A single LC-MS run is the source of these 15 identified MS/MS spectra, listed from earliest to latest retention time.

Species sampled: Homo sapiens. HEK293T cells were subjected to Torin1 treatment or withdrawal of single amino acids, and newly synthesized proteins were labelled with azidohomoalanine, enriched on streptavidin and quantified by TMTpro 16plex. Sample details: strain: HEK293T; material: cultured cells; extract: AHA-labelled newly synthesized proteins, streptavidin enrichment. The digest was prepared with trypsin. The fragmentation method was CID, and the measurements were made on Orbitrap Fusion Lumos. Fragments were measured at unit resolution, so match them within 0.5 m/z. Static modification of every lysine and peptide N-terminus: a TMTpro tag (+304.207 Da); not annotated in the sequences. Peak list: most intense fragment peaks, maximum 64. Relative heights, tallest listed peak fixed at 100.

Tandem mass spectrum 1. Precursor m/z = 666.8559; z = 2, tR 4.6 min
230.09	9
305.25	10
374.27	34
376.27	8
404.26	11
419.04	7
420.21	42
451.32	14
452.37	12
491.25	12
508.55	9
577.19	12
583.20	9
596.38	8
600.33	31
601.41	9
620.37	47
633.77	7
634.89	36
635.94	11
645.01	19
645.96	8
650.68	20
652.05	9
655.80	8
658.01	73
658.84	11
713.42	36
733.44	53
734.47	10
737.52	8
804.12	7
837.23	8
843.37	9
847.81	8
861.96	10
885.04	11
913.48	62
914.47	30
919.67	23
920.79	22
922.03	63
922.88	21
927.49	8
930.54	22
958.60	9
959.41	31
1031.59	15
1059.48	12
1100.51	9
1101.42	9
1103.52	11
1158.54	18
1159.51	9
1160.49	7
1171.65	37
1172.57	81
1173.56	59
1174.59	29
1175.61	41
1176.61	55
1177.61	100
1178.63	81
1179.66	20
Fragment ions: {"374.27": "y4", "420.21": "b1", "491.25": "b2", "600.33": "y6", "601.41": "y6 iso1", "620.37": "b3", "658.01": "parent-H2O 2+", "713.42": "y7", "733.44": "b4", "734.47": "b4 iso1", "913.48": "y9", "914.47": "y9 iso1", "959.41": "b6", "1158.54": "b9", "1159.51": "b9 iso1"}
Likeliest peptide: DAEIPEGAAR, probability 99%
Mods: only the fixed ones
Precursor mass error: -2.5 ppm
Organism: Homo sapiens

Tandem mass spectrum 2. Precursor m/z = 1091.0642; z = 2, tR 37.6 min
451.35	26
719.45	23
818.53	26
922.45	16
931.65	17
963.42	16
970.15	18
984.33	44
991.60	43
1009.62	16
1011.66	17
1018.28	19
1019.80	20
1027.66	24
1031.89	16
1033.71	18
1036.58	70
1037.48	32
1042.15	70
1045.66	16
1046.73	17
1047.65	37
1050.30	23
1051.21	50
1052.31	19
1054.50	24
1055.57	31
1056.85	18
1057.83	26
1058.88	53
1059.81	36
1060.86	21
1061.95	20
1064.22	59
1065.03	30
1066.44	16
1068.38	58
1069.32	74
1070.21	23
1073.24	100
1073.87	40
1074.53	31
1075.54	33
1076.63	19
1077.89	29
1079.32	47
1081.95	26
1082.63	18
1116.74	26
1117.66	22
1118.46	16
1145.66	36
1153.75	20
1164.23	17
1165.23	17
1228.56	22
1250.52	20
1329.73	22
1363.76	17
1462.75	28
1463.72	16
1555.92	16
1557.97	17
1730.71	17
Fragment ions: {"719.45": "b4", "818.53": "b5", "931.65": "b6", "1036.58": "y9", "1037.48": "y9 iso1", "1081.95": "parent-H2O 2+", "1145.66": "b8", "1250.52": "y11", "1363.76": "y12", "1462.75": "y13", "1463.72": "y13 iso1"}
Likeliest peptide: EVADVLVDGYNVHYGAR, probability 90%
Mods: only the fixed ones
Precursor mass error: -2.2 ppm
Organism: Homo sapiens

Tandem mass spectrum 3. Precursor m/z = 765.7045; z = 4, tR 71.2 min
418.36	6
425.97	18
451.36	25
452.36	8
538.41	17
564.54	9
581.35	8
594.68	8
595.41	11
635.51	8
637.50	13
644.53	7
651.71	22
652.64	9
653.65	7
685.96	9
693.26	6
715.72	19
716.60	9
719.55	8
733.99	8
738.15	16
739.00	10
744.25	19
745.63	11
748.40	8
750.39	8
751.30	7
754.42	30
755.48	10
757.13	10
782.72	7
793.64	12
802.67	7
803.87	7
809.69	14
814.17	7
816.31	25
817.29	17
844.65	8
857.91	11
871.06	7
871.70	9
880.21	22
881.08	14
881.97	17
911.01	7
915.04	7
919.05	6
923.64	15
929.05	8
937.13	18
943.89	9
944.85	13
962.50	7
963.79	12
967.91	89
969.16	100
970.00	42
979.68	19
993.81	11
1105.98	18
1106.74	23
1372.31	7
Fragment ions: {"418.36": "b1", "425.97": "b2 2+", "451.36": "y1", "452.36": "y1 iso1", "538.41": "y2", "635.51": "y3", "651.71": "b6 2+", "715.72": "b7 2+", "738.15": "y10 2+", "744.25": "b8 2+", "793.64": "b9 2+", "816.31": "y12 2+", "871.06": "y13-H2O 2+", "880.21": "y13 2+", "967.91": "b12-NH3 2+", "1105.98": "y17 2+"}
Likeliest peptide: LKPQLLQGVYAMGFNRPSK, probability 99%
Mods: only the fixed ones
Precursor mass error: -1.5 ppm

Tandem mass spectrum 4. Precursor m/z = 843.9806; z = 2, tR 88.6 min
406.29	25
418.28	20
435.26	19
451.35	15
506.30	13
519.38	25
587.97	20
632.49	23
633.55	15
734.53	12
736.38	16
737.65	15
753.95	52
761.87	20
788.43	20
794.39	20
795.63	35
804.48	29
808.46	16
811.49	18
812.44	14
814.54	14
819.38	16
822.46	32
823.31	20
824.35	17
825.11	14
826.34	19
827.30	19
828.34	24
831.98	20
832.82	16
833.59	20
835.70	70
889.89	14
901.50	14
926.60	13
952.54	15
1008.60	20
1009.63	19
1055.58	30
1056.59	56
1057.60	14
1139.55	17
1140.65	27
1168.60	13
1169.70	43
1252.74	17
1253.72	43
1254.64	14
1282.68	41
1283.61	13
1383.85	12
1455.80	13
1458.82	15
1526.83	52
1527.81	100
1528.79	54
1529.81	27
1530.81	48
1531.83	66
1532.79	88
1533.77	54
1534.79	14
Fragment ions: {"406.29": "b1", "418.28": "y3-NH3", "435.26": "y3", "519.38": "b2", "632.49": "b3", "736.38": "y6", "1008.60": "b7", "1055.58": "y9", "1139.55": "b8", "1168.60": "y10", "1252.74": "b9"}
Likeliest peptide: TLITFAGMIPYR, probability 90%
Mods: only the fixed ones
Precursor mass error: -2.0 ppm
Organism: Homo sapiens

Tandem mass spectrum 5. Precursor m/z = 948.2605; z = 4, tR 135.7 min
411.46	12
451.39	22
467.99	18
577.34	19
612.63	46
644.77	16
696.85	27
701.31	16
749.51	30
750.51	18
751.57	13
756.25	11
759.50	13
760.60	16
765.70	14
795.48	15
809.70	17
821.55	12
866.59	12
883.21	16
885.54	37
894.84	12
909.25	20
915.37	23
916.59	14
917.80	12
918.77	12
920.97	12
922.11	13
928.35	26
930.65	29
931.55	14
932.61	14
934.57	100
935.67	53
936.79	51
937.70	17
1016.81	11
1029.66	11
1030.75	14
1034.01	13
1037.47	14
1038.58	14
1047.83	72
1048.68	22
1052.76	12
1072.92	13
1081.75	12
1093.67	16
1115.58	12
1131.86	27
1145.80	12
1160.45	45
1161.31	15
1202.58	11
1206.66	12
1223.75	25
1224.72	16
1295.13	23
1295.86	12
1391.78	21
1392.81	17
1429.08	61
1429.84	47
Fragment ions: {"577.34": "b3", "612.63": "y11 2+", "760.60": "y14 2+", "821.55": "b5", "930.65": "y17-H2O 2+", "934.57": "b6", "935.67": "b6 iso1", "1029.66": "y9", "1030.75": "y19-H2O 2+", "1131.86": "y21 2+", "1145.80": "b9", "1160.45": "y22 2+", "1202.58": "b10", "1223.75": "y11", "1224.72": "y11 iso1", "1391.78": "y13", "1392.81": "y13 iso1", "1429.08": "y29 2+"}
Likeliest peptide: ASNPFLPGGGPATGPSVTNPFQPAPPATLTLNQLR, probability 90%
Mods: only the fixed ones
Precursor mass error: -1.2 ppm
Organism: Homo sapiens

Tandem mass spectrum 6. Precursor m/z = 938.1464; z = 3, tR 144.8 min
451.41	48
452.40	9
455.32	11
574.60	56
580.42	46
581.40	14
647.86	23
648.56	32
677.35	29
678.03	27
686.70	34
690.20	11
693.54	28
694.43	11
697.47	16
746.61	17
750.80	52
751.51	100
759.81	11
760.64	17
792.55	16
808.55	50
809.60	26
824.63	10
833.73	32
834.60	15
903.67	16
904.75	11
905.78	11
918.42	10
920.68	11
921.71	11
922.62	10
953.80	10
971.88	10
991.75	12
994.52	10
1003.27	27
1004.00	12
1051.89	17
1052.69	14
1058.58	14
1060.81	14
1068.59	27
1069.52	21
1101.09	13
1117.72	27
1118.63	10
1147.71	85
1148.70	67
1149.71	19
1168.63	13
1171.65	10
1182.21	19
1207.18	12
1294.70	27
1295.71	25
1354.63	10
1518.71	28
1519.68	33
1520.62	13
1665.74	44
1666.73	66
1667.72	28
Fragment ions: {"451.41": "y1", "452.40": "y1 iso1", "574.60": "y7 2+", "580.42": "y2", "581.40": "y2 iso1", "677.35": "b3 or b9-H2O 2+", "686.70": "b9 2+", "693.54": "y3", "694.43": "y3 iso1", "750.80": "b10-H2O 2+", "759.81": "b10 2+", "792.55": "b4", "808.55": "y4", "809.60": "y4 iso1", "824.63": "b11-H2O 2+", "833.73": "b11 2+", "903.67": "y5-H2O", "904.75": "y5-H2O iso1", "921.71": "y5", "1003.27": "b14 2+", "1060.81": "b15 2+", "1068.59": "b6 or y15 2+", "1147.71": "y7", "1148.70": "y7 iso1", "1294.70": "y8", "1295.71": "y8 iso1", "1354.63": "b9-NH3", "1518.71": "b10", "1519.68": "b10 iso1", "1665.74": "b11"}
Likeliest peptide: IMQDFESDTFFPEIDLEK, probability 99%
Mods: only the fixed ones
Precursor mass error: -0.0 ppm
Organism: Homo sapiens

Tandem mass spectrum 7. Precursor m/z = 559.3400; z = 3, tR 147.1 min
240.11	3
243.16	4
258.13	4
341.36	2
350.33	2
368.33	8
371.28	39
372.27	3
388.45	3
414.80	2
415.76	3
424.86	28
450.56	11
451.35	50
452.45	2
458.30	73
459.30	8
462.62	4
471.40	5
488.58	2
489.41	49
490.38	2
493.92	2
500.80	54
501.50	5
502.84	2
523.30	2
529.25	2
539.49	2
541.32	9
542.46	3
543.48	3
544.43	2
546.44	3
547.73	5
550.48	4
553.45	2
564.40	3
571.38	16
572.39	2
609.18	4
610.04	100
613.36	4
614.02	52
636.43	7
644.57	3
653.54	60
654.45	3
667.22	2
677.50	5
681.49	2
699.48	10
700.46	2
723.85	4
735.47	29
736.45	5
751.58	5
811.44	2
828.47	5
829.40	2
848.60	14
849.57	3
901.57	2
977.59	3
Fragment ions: {"371.28": "y3", "372.27": "y3 iso1", "414.80": "y7 2+", "424.86": "b5 2+", "458.30": "y4", "459.30": "y4 iso1", "471.40": "y8 2+", "489.41": "b6 2+", "571.38": "y5", "572.39": "y5 iso1", "610.04": "b8 2+", "636.43": "b3", "653.54": "b9 2+", "699.48": "y6", "700.46": "y6 iso1", "735.47": "b4", "736.45": "b4 iso1", "751.58": "b11 2+", "828.47": "y7", "829.40": "y7 iso1", "848.60": "b5", "849.57": "b5 iso1", "977.59": "b6"}
Likeliest peptide: LFAVLEQLSPVR, probability 99%
Mods: only the fixed ones
Precursor mass error: -0.7 ppm
Organism: Homo sapiens

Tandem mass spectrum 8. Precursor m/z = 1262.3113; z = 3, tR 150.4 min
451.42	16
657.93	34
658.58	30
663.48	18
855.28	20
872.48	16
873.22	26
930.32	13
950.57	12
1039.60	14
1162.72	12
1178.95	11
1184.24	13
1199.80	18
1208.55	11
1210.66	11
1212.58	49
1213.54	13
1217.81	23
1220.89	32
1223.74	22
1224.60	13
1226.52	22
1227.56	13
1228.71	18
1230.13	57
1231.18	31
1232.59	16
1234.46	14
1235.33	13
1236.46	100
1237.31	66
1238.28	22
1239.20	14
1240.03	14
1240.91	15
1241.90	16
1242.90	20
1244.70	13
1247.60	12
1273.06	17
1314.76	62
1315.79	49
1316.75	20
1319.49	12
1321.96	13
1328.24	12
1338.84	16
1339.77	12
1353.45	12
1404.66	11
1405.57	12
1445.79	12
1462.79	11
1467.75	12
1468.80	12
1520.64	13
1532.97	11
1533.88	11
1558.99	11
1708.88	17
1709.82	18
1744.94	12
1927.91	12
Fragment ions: {"451.42": "y1", "657.93": "y10 2+", "663.48": "y3", "872.48": "y14 2+", "930.32": "y15 2+", "950.57": "y6", "1039.60": "b6", "1199.80": "y9-H2O", "1217.81": "y9", "1236.46": "b19 2+", "1314.76": "y10", "1315.79": "y10 iso1", "1338.84": "b9", "1339.77": "b9 iso1", "1445.79": "y11", "1467.75": "b10", "1468.80": "b10 iso1", "1708.88": "b12", "1709.82": "b12 iso1"}
Likeliest peptide: NPVNYFAEVEQIAFDPSNMPPGIEASPDK, probability 90%
Mods: only the fixed ones
Precursor mass error: +4.5 ppm
Organism: Homo sapiens

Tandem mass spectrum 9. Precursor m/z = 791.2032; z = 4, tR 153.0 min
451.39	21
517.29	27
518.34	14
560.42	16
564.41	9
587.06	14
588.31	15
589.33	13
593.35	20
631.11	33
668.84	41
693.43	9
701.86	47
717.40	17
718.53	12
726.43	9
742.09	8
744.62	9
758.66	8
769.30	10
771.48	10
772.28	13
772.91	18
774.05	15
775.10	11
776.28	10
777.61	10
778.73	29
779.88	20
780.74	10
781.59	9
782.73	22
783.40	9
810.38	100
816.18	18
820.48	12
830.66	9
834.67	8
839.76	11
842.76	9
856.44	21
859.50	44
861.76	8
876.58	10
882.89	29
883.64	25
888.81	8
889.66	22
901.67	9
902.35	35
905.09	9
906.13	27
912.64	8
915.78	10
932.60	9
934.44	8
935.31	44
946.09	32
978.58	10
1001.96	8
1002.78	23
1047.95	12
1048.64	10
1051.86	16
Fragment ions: {"517.29": "y5", "588.31": "y6", "693.43": "y13 2+", "717.40": "y7", "778.73": "y15 2+", "839.76": "b10 2+", "1001.96": "b13 2+", "1051.86": "b14 2+"}
Likeliest peptide: KLDVLEGENAVLLVETLEAGVEGR, probability 90%
Mods: only the fixed ones
Precursor mass error: -0.1 ppm
Organism: Homo sapiens

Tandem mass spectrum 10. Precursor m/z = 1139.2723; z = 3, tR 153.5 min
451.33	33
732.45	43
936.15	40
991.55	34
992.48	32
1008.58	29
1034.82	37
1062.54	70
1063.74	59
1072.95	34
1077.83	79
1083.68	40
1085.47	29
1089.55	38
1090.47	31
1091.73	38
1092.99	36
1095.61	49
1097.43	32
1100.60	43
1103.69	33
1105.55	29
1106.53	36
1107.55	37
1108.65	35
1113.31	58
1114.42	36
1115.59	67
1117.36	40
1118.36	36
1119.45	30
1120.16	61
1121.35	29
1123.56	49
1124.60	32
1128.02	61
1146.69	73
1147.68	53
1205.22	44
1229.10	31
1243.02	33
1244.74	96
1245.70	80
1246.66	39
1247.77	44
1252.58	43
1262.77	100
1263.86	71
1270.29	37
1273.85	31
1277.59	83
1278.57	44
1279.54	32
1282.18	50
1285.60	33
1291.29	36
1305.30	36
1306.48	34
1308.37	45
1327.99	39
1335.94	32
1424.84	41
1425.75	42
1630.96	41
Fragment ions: {"451.33": "y1", "732.45": "b4", "991.55": "b6", "1062.54": "b7", "1077.83": "y15 2+", "1146.69": "y7", "1147.68": "y7 iso1", "1262.77": "b9", "1263.86": "b9 iso1", "1277.59": "y8", "1278.57": "y8 iso1", "1424.84": "y9", "1425.75": "y9 iso1"}
Likeliest peptide: LNSIMQASLPVQEYLFMPFDQAHK, probability 90%
Mods: only the fixed ones
Precursor mass error: -0.4 ppm
Organism: Homo sapiens

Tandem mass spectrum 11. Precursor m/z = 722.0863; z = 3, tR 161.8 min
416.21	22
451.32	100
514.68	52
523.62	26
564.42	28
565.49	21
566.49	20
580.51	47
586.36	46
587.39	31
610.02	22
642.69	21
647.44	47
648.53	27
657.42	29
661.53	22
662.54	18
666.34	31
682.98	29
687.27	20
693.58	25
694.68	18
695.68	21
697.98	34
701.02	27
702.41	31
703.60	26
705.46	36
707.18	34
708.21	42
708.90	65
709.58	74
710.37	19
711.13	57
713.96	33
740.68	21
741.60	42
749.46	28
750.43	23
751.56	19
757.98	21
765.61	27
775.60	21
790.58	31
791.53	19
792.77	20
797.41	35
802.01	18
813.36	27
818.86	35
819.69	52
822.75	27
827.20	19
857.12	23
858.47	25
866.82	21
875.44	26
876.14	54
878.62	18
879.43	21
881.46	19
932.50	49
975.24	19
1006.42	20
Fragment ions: {"416.21": "y3", "586.36": "y5", "661.53": "b3", "708.90": "b10 2+", "749.46": "y6", "802.01": "y14 2+", "818.86": "b12 2+", "878.62": "y7", "932.50": "b6", "1006.42": "y8"}
Likeliest peptide: WAVLGTLLQEYGLLQR, probability 90%
Mods: only the fixed ones
Precursor mass error: -0.3 ppm

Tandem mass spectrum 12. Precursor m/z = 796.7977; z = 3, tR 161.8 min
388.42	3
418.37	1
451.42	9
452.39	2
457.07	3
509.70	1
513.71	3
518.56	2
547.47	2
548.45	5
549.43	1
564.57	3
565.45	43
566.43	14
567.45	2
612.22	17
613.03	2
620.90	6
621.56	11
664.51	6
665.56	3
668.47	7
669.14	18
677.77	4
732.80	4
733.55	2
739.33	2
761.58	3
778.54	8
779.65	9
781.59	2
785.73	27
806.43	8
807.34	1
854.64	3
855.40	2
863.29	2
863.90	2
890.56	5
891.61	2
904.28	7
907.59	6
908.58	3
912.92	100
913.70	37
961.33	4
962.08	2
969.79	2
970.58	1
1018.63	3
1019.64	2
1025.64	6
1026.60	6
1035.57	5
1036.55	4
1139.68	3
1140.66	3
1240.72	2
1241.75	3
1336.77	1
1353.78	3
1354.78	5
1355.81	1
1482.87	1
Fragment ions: {"418.37": "b1", "451.42": "y1", "452.39": "y1 iso1", "565.45": "y2 or b2", "612.22": "b8-H2O 2+", "620.90": "b8 2+", "664.51": "y3", "665.56": "y3 iso1", "668.47": "b9-H2O 2+", "761.58": "y4-NH3", "778.54": "y4", "781.59": "b4-H2O", "806.43": "b11 2+", "890.56": "y5-NH3", "891.61": "y5-NH3 iso1", "907.59": "y5", "908.58": "y5 iso1", "912.92": "y13 2+ or b13 2+", "1018.63": "y6-NH3", "1019.64": "y6-NH3 iso1", "1025.64": "b6", "1035.57": "y6", "1139.68": "b7", "1353.78": "b9"}
Likeliest peptide: IFSFLLNTLQENVNK, probability 99%
Mods: only the fixed ones
Precursor mass error: +0.1 ppm
Organism: Homo sapiens

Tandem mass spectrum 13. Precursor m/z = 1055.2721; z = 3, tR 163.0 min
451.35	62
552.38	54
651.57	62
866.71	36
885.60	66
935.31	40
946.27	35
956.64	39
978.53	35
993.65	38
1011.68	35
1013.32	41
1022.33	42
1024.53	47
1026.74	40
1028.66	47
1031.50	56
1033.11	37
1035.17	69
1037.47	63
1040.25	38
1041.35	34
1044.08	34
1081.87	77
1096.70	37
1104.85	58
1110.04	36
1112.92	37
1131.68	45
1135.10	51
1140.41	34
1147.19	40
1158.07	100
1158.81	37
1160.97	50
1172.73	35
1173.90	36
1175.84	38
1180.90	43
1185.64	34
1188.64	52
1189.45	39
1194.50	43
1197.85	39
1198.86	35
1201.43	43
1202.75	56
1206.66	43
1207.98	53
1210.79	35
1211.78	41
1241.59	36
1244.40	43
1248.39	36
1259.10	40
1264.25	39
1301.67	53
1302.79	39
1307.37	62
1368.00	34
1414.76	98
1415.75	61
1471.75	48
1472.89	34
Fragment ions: {"451.35": "y1", "552.38": "y2", "651.57": "y3", "885.60": "y5", "956.64": "y6", "1104.85": "b21 2+", "1131.68": "b10", "1140.41": "b22 2+", "1188.64": "y21 2+", "1202.75": "b11", "1301.67": "b12", "1302.79": "b12 iso1", "1414.76": "b13", "1415.75": "b13 iso1", "1471.75": "b14", "1472.89": "b14 iso1"}
Likeliest peptide: ADGLGAGDVAAVLGPLGLQEVASFVTK, probability 90%
Mods: only the fixed ones
Precursor mass error: +5.0 ppm
Organism: Homo sapiens

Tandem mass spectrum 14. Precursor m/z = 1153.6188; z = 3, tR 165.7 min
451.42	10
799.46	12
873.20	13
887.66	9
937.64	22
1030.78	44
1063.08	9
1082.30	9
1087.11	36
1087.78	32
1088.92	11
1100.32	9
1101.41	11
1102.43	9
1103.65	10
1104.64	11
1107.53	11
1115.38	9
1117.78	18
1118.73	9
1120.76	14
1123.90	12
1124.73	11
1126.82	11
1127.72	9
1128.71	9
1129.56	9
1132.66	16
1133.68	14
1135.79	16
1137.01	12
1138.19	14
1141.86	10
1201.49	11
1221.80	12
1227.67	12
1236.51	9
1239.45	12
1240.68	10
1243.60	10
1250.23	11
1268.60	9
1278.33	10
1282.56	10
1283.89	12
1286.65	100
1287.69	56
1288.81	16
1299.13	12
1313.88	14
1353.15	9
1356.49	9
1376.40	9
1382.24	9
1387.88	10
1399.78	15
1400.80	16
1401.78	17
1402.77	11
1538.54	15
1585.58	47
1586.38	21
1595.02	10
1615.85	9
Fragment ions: {"873.20": "b14 2+", "887.66": "b6", "937.64": "b15 2+", "1030.78": "b16 2+", "1087.11": "b17 2+", "1117.78": "b8", "1118.73": "b8 iso1", "1126.82": "b18-H2O 2+", "1135.79": "b18 2+", "1236.51": "y21 2+", "1268.60": "y11-H2O", "1286.65": "y11", "1287.69": "y11 iso1", "1313.88": "b21-H2O 2+", "1399.78": "y12", "1400.80": "y12 iso1", "1401.78": "b11", "1402.77": "b11 iso1", "1585.58": "b26-H2O 2+ or y13", "1615.85": "b13"}
Likeliest peptide: LAVGELTENGLTLEEWLPSTWITDTIPR, probability 90%
Mods: only the fixed ones
Precursor mass error: +1.2 ppm
Organism: Homo sapiens

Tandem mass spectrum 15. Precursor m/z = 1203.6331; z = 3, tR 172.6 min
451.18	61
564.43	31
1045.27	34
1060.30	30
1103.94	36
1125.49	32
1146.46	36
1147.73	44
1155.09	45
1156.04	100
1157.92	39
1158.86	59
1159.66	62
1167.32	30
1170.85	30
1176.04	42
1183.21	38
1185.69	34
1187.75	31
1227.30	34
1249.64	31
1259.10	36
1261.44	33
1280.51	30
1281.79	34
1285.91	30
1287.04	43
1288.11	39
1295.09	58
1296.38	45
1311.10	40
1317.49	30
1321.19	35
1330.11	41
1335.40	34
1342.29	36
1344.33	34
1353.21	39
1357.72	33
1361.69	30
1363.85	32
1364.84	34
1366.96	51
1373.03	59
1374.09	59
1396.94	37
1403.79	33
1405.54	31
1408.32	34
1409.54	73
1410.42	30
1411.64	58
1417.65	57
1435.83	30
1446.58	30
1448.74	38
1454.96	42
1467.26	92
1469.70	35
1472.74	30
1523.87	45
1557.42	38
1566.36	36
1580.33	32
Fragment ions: {"451.18": "y1", "564.43": "y2", "1158.86": "b18 2+", "1287.04": "b20 2+", "1409.54": "b22 2+", "1472.74": "b10"}
Likeliest peptide: LEEASLLHQFQADADDIDAWMLDILK, probability 90%
Mods: only the fixed ones
Precursor mass error: +1.3 ppm
Organism: Homo sapiens